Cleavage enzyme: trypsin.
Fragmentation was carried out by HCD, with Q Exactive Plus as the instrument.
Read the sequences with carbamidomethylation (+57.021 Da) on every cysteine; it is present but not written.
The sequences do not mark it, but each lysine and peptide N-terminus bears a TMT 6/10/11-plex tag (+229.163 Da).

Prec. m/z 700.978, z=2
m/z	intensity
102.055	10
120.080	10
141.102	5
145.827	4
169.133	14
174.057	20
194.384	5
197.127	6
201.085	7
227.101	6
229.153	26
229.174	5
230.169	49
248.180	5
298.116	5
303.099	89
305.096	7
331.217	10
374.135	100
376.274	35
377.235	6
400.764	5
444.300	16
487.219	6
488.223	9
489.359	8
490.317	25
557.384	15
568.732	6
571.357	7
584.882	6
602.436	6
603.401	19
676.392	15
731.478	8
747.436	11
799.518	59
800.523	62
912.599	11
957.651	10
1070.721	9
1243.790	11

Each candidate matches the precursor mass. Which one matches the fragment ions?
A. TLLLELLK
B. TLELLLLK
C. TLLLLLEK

A

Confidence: 99%
Peak annotations: b5 799.518; tag ion 230.169; y1 376.274; b2 444.300; b3 557.384; b6 912.599; y6 957.651; b1 331.217; E immonium 102.055; y7 1070.721; y4 731.478; y2 489.359; y3 602.436